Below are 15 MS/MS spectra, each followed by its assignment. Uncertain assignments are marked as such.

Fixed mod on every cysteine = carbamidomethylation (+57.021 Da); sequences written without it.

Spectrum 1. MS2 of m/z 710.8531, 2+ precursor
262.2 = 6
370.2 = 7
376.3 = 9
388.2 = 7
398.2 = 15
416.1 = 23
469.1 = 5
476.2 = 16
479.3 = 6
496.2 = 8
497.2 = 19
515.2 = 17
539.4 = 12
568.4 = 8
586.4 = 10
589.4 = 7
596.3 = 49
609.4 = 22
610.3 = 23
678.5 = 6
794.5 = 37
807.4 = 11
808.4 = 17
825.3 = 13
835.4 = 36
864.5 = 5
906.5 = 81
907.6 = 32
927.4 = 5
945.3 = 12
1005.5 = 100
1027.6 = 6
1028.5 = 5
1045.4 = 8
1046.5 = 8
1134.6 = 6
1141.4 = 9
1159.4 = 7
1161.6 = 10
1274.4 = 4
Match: DGSGVVAMDITIDK [firm, 99%]
Modifications: none
Calculated monoisotopic mass: 1419.6915 Da
Taxon: Bacillus subtilis
Neutral mass: 1419.692 Da
Stretches of unproven order: D1-S3, G4-V5, M8-D9, D13-K14
Ion assignments: 262.2 (y(2)); 476.2 (y(4)); 589.4 (y(5)); 835.4 (y(7)); 906.5 (y(8)); 1005.5 (y(9)); 1161.6 (y(11)); 416.1 (b(5)); 515.2 (b(6)); 586.4 (b(7)); 945.3 (b(10)); 1046.5 (b(11)); 398.2 (b(5)-H2O); 497.2 (b(6)-H2O); 927.4 (b(10)-H2O); 388.2 (a(5)); 907.6 (y(8) isotope)

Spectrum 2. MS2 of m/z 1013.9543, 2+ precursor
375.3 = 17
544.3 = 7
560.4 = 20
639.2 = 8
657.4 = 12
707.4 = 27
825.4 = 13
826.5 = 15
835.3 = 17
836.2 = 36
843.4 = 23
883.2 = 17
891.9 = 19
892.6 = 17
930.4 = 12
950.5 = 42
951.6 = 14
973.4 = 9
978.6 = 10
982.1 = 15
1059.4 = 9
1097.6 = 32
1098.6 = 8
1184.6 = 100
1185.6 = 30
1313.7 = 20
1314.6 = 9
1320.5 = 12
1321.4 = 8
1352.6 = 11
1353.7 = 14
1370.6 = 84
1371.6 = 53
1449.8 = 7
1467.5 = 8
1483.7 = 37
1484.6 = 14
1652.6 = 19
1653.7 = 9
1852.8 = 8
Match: DELGELGESFNEM[Oxidation]GQSLR [firm, 99%]
Modifications: oxidation on M13
Calculated monoisotopic mass: 2025.8949 Da
Taxon: Bacillus subtilis
Neutral mass: 2025.894 Da
Stretches of unproven order: D1-E2, G4-E5, G14-Q15, S16-L17
Ion assignments: 375.3 (y(3)); 560.4 (y(5)); 707.4 (y(6)); 836.2 (y(7)); 950.5 (y(8)); 1097.6 (y(9)); 1184.6 (y(10)); 1313.7 (y(11)); 1370.6 (y(12)); 1483.7 (y(13)); 835.3 (y(15)^2+); 891.9 (y(16)^2+); 544.3 (b(5)); 657.4 (b(6)); 843.4 (b(8)); 930.4 (b(9)); 1320.5 (b(12)); 1467.5 (b(13)); 1652.6 (b(15)); 1852.8 (b(17)); 1352.6 (y(12)-H2O); 1353.7 (y(12)-NH3); 826.5 (y(15)-H2O^2+); 639.2 (b(6)-H2O); 825.4 (b(8)-H2O); 1059.4 (b(10)-H2O); 951.6 (y(8) isotope); 1098.6 (y(9) isotope); 1185.6 (y(10) isotope); 1314.6 (y(11) isotope); 1321.4 (b(12) isotope); 1371.6 (y(12) isotope); 1484.6 (y(13) isotope); 1653.7 (b(15) isotope)

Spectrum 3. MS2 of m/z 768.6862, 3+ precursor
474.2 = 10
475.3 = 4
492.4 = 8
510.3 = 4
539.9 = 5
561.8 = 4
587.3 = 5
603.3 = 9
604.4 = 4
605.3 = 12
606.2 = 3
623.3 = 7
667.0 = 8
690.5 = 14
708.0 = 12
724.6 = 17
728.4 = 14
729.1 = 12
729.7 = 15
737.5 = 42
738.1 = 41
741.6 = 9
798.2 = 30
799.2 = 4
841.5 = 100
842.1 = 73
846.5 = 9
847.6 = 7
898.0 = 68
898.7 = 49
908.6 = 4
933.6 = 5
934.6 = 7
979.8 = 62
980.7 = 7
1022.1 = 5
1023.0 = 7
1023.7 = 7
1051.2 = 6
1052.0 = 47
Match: SDGSYISFDENACVIIRDDK [good, 90%]
Modifications: only the fixed ones
Calculated monoisotopic mass: 2303.0376 Da
Taxon: Bacillus subtilis
Neutral mass: 2303.037 Da
Stretches of unproven order: S1-D2, E10-D18, D19-K20
Ion assignments: 667.0 (y(11)^2+); 724.6 (y(12)^2+); 798.2 (y(13)^2+); 841.5 (y(14)^2+); 898.0 (y(15)^2+); 979.8 (y(16)^2+); 1023.0 (y(17)^2+); 1052.0 (y(18)^2+); 510.3 (b(5)); 623.3 (b(6)); 1022.1 (b(18)^2+); 605.3 (b(6)-H2O); 606.2 (b(6)-H2O isotope)

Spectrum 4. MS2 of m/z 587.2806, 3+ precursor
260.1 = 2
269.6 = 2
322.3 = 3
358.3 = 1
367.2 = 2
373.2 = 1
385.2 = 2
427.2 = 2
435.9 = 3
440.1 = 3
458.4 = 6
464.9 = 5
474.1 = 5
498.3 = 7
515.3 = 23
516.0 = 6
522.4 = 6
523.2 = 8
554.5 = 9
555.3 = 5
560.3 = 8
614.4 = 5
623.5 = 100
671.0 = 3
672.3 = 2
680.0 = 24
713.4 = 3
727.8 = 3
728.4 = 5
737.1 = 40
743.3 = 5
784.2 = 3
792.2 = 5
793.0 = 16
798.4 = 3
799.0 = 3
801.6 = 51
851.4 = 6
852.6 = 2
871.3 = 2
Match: GTENLTDTGQAM[Oxidation]QHIK [firm, 98%]
Modifications: oxidation on M12
Calculated monoisotopic mass: 1758.8207 Da
Taxon: Bacillus subtilis
Neutral mass: 1758.820 Da
Stretches of unproven order: G1-T2, T6-T8, G9-Q10, M12-K16
Ion assignments: 672.3 (y(5)); 743.3 (y(6)); 464.9 (y(8)^2+); 623.5 (y(11)^2+); 680.0 (y(12)^2+); 737.1 (y(13)^2+); 801.6 (y(14)^2+); 385.2 (b(4)-NH3); 498.3 (b(5)-NH3); 713.4 (b(7)-H2O); 515.3 (b(5) or y(9)^2+)

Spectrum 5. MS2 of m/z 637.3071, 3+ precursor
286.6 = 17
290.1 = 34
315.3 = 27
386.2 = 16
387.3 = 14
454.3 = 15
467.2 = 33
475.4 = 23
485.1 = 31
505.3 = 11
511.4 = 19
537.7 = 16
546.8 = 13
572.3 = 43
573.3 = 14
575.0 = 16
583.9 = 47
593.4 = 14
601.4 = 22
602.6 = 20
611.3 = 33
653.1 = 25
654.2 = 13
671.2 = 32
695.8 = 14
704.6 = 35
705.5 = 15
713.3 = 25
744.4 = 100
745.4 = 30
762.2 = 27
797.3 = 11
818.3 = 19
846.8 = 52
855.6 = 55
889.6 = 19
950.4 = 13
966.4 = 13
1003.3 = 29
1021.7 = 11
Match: TVNGISVFANYDGPGQDR [firm, 99%]
Modifications: none
Calculated monoisotopic mass: 1908.8966 Da
Taxon: Bacillus subtilis
Neutral mass: 1908.899 Da
Stretches of unproven order: T1-V2, N3-I5, S6-V7, D12-P14, G15-Q16, D17-R18
Ion assignments: 290.1 (y(2)); 475.4 (y(4)); 744.4 (y(7)); 454.3 (y(8)^2+); 511.4 (y(9)^2+); 546.8 (y(10)^2+); 713.3 (y(13)^2+); 855.6 (y(16)^2+); 485.1 (b(5)); 671.2 (b(7)); 818.3 (b(8)); 889.6 (b(9)); 583.9 (b(11)^2+); 575.0 (b(11)-H2O^2+); 286.6 (y(5)^2+ or b(6)^2+); 315.3 (b(3) or y(6)^2+); 572.3 (y(5) or b(6)); 611.3 (y(6)-H2O or y(11)-H2O^2+); 745.4 (y(7) isotope)

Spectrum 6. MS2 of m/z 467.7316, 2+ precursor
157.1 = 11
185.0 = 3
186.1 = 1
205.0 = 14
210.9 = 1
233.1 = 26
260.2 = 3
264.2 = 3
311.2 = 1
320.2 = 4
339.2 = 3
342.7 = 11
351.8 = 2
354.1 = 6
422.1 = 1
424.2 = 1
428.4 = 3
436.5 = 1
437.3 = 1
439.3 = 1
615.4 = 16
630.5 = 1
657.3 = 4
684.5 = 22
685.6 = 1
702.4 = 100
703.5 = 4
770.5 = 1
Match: TMSPEELK [good, 90%]
Modifications: none
Calculated monoisotopic mass: 933.4477 Da
Taxon: Bacillus subtilis
Neutral mass: 933.449 Da
Stretches of unproven order: T1-M2, P4-E6, L7-K8
Ion assignments: 260.2 (y(2)); 615.4 (y(5)); 702.4 (y(6)); 351.8 (y(6)^2+); 233.1 (b(2)); 320.2 (b(3)); 684.5 (y(6)-H2O); 342.7 (y(6)-H2O^2+); 657.3 (b(6)-H2O); 205.0 (a(2)); 685.6 (y(6)-H2O isotope); 703.5 (y(6) isotope)

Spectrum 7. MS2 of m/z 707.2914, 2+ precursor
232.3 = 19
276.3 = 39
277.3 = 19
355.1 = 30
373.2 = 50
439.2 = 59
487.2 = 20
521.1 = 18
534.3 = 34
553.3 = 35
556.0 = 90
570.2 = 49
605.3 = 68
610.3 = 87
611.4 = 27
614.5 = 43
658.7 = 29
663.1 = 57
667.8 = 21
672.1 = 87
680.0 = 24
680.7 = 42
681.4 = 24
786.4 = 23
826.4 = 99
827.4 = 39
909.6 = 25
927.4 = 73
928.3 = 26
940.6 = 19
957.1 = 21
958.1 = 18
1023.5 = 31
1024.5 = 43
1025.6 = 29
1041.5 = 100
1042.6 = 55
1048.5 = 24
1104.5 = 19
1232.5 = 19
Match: ADGENTESGNYEK [firm, 99%]
Modifications: none
Calculated monoisotopic mass: 1412.5692 Da
Taxon: Bacillus subtilis
Neutral mass: 1412.568 Da
Stretches of unproven order: G3-E4, E7-S8, E12-K13
Ion assignments: 276.3 (y(2)); 439.2 (y(3)); 553.3 (y(4)); 610.3 (y(5)); 826.4 (y(7)); 927.4 (y(8)); 1041.5 (y(9)); 614.5 (y(11)^2+); 672.1 (y(12)^2+); 373.2 (b(4)); 487.2 (b(5)); 355.1 (b(4)-H2O); 570.2 (b(6)-H2O); 786.4 (b(8)-H2O); 611.4 (y(5) isotope); 827.4 (y(7) isotope); 928.3 (y(8) isotope); 1042.6 (y(9) isotope)

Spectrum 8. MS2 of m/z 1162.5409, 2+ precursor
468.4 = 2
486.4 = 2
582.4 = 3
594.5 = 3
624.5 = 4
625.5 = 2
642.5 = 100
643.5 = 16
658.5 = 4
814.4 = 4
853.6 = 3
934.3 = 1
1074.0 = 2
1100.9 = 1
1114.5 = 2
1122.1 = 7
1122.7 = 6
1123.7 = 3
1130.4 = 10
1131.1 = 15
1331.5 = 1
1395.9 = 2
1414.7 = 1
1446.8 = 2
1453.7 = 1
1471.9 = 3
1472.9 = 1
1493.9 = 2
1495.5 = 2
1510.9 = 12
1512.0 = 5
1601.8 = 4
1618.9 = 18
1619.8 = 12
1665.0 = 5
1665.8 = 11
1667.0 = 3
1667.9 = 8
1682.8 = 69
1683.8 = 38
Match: NVLIEM[Oxidation]HGNNGSIDGDPPAAMR [tentative, 60%]
Neutral mass: 2323.067 Da
Ion assignments: 642.5 (y(6)); 814.4 (y(8)); 1471.9 (y(15)); 853.6 (b(7)); 1395.9 (b(13)); 1510.9 (b(14)); 1682.8 (b(16)); 624.5 (y(6)-H2O); 1665.0 (b(16)-H2O); 1665.8 (b(16)-NH3); 643.5 (y(6) isotope); 1472.9 (y(15) isotope); 1512.0 (b(14) isotope); 1667.0 (b(16)-NH3 isotope); 1683.8 (b(16) isotope)

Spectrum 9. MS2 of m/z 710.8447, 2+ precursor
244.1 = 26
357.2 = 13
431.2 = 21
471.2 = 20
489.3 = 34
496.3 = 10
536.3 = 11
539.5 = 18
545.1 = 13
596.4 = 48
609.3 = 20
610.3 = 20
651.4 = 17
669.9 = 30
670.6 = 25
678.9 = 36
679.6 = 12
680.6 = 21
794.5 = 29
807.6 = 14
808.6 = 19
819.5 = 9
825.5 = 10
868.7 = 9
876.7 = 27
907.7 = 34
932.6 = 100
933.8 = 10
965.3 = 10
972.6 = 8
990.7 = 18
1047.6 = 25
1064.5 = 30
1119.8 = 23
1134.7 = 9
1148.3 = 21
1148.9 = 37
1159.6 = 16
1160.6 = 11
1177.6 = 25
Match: [Acetyl]-VMTDPIADM[Oxidation]LTR [good, 90%]
Modifications: acetylation on the N-terminus and oxidation on M9
Calculated monoisotopic mass: 1419.6738 Da
Taxon: Bacillus subtilis
Neutral mass: 1419.675 Da
Stretches of unproven order: V1-T3, P5-A7, M9-R12
Ion assignments: 536.3 (y(4)); 651.4 (y(5)); 932.6 (y(8)); 1047.6 (y(9)); 489.3 (b(4)); 357.2 (b(3)-NH3); 933.8 (y(8) isotope)

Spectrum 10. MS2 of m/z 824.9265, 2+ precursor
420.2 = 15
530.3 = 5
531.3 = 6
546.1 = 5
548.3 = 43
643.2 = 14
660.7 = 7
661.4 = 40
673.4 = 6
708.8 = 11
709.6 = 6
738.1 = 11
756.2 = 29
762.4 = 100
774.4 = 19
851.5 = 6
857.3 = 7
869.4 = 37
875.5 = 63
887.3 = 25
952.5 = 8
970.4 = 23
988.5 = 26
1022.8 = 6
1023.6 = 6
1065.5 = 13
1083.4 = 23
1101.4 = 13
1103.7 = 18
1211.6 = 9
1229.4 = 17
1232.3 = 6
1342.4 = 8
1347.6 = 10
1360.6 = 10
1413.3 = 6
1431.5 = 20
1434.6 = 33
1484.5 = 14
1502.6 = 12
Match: TLSDEDLLTLQMAAK [firm, 99%]
Modifications: none
Calculated monoisotopic mass: 1647.8389 Da
Taxon: Bacillus subtilis
Neutral mass: 1647.838 Da
Stretches of unproven order: T1-L2, D4-E5, D6-L7
Ion assignments: 420.2 (y(4)); 548.3 (y(5)); 661.4 (y(6)); 762.4 (y(7)); 875.5 (y(8)); 1103.7 (y(10)); 1347.6 (y(12)); 1434.6 (y(13)); 546.1 (b(5)); 774.4 (b(7)); 887.3 (b(8)); 1101.4 (b(10)); 1229.4 (b(11)); 1360.6 (b(12)); 1431.5 (b(13)); 1502.6 (b(14)); 530.3 (y(5)-H2O); 531.3 (y(5)-NH3); 857.3 (y(8)-H2O); 708.8 (y(13)-H2O^2+); 756.2 (b(7)-H2O); 869.4 (b(8)-H2O); 970.4 (b(9)-H2O); 1083.4 (b(10)-H2O); 1211.6 (b(11)-H2O); 1342.4 (b(12)-H2O); 1484.5 (b(14)-H2O); 643.2 (b(6)-H2O or y(6)-H2O); 988.5 (b(9) or y(9))

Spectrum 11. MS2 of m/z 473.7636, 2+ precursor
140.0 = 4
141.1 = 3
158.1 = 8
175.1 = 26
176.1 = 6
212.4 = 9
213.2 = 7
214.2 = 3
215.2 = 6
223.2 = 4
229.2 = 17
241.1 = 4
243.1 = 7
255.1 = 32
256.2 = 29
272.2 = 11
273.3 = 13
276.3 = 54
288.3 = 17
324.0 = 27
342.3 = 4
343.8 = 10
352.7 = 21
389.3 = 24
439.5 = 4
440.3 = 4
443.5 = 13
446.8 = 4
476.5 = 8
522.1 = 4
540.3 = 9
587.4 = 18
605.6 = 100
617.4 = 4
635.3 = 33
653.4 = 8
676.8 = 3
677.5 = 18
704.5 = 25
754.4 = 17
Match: ELVESITR [firm, 99%]
Modifications: none
Calculated monoisotopic mass: 945.5131 Da
Taxon: Bacillus subtilis
Neutral mass: 945.513 Da
Stretches of unproven order: E1-L2
Ion assignments: 175.1 (y(1)); 276.3 (y(2)); 389.3 (y(3)); 476.5 (y(4)); 605.6 (y(5)); 704.5 (y(6)); 352.7 (y(6)^2+); 243.1 (b(2)); 342.3 (b(3)); 158.1 (y(1)-NH3); 587.4 (y(5)-H2O); 540.3 (b(5)-H2O); 653.4 (b(6)-H2O); 754.4 (b(7)-H2O); 215.2 (a(2))

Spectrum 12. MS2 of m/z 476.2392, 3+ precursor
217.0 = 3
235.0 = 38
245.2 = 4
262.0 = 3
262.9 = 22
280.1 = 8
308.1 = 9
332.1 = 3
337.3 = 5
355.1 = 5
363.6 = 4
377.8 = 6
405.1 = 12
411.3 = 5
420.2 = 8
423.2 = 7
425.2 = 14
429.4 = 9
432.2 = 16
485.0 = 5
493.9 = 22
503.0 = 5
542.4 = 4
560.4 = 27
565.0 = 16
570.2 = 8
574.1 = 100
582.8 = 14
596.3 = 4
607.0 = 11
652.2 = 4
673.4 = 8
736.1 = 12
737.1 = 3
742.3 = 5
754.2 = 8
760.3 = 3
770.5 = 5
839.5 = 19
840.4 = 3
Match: DFCFPSLQTIAK [firm, 99%]
Modifications: only the fixed ones
Calculated monoisotopic mass: 1425.6962 Da
Taxon: Bacillus subtilis
Neutral mass: 1425.696 Da
Stretches of unproven order: D1-F2, T9-K12
Ion assignments: 432.2 (y(4)); 560.4 (y(5)); 673.4 (y(6)); 337.3 (y(6)^2+); 760.3 (y(7)); 429.4 (y(8)^2+); 503.0 (y(9)^2+); 582.8 (y(10)^2+); 423.2 (b(3)); 570.2 (b(4)); 754.2 (b(6)); 377.8 (b(6)^2+); 542.4 (y(5)-H2O); 839.5 (y(8)-H2O); 493.9 (y(9)-H2O^2+); 574.1 (y(10)-H2O^2+); 405.1 (b(3)-H2O); 425.2 (b(7)-H2O^2+); 596.3 (b(10)-H2O^2+); 235.0 (a(2)); 840.4 (y(8)-H2O isotope)

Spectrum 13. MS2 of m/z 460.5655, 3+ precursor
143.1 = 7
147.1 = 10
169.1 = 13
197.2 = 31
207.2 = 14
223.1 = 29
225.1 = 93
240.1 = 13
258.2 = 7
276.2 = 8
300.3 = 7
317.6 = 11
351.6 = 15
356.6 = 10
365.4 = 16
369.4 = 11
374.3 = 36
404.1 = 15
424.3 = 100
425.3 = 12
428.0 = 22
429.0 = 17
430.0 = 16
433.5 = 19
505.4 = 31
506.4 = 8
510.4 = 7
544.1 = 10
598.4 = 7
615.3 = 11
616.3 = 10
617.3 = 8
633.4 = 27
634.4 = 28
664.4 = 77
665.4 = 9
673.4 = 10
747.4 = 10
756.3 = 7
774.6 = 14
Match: M[Oxidation]KTEQLQTEQK [firm, 99%]
Modifications: oxidation on M1
Calculated monoisotopic mass: 1378.6762 Da
Taxon: Bacillus subtilis
Neutral mass: 1378.675 Da
Stretches of unproven order: M1-K2, T3-Q5, E9-Q10
Ion assignments: 147.1 (y(1)); 404.1 (y(3)); 505.4 (y(4)); 633.4 (y(5)); 276.2 (b(2)); 634.4 (b(5)); 747.4 (b(6)); 317.6 (b(5)^2+ or y(5)^2+)

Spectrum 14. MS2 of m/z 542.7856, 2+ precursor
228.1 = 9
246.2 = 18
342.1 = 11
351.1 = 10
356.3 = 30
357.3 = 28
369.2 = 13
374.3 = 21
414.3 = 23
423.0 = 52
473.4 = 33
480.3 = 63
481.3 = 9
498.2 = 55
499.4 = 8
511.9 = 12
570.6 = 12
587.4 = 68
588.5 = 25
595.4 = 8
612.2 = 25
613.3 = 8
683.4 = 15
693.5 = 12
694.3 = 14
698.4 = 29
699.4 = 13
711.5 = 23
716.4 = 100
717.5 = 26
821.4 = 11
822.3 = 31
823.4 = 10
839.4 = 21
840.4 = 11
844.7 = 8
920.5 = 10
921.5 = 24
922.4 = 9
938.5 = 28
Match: [Gln->pyro-Glu]-QEKENVQVK [firm, 99%]
Modifications: cyclisation to pyroglutamate on the N-terminus
Calculated monoisotopic mass: 1083.5560 Da
Taxon: Bacillus subtilis
Neutral mass: 1083.557 Da
Stretches of unproven order: Q1-E2
Ion assignments: 246.2 (y(2)); 374.3 (y(3)); 473.4 (y(4)); 587.4 (y(5)); 716.4 (y(6)); 844.7 (y(7)); 423.0 (y(7)^2+); 369.2 (b(3)); 498.2 (b(4)); 612.2 (b(5)); 711.5 (b(6)); 839.4 (b(7)); 938.5 (b(8)); 356.3 (y(3)-H2O); 698.4 (y(6)-H2O); 351.1 (b(3)-H2O); 480.3 (b(4)-H2O); 694.3 (b(6)-NH3); 821.4 (b(7)-H2O); 822.3 (b(7)-NH3); 920.5 (b(8)-H2O); 921.5 (b(8)-NH3); 481.3 (b(4)-H2O isotope); 499.4 (b(4) isotope); 588.5 (y(5) isotope); 613.3 (b(5) isotope); 717.5 (y(6) isotope); 823.4 (b(7)-NH3 isotope); 840.4 (b(7) isotope); 922.4 (b(8)-NH3 isotope)

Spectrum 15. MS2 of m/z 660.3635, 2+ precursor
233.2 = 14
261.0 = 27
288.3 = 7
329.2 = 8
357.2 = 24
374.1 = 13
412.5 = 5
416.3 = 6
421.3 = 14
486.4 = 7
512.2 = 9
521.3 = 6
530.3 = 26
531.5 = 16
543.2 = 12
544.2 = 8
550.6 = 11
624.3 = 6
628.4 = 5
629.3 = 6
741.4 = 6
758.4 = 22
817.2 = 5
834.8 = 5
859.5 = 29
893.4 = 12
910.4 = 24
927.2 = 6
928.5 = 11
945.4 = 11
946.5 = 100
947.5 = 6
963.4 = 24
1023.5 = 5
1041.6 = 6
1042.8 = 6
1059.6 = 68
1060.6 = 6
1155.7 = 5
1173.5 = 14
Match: FLISTNTGEPLK [firm, 99%]
Modifications: none
Calculated monoisotopic mass: 1318.7133 Da
Taxon: Bacillus subtilis
Neutral mass: 1318.712 Da
Stretches of unproven order: F1-L2, N6-T7, P10-L11
Ion assignments: 357.2 (y(3)); 486.4 (y(4)); 543.2 (y(5)); 758.4 (y(7)); 859.5 (y(8)); 946.5 (y(9)); 1059.6 (y(10)); 530.3 (y(10)^2+); 261.0 (b(2)); 374.1 (b(3)); 963.4 (b(9)); 1173.5 (b(11)); 741.4 (y(7)-NH3); 421.3 (y(8)-H2O^2+); 928.5 (y(9)-H2O); 1041.6 (y(10)-H2O); 521.3 (y(10)-H2O^2+); 817.2 (b(8)-NH3); 945.4 (b(9)-H2O); 233.2 (a(2)); 947.5 (y(9) isotope)

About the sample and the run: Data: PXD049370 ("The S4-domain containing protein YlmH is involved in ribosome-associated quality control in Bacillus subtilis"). The sample comes from Bacillus subtilis subsp. subtilis str. 168. The study looks for new ribosome rescue factors in Bacillus subtilis and identifies YlmH as a ribosome-associated quality control factor. Proteomics of anti-FLAG pull-downs (YlmH-FLAG, other tagged proteins and an untagged control) confirmed that YlmH co-purifies with 50S ribosomal subunit proteins. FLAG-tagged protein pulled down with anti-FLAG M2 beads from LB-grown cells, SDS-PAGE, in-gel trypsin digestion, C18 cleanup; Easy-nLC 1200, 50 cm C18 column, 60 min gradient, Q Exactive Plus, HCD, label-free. Peptides were produced with trypsin as the protease. The instrument used was Q Exactive Plus. Expect fragment mass errors of up to 0.5 m/z.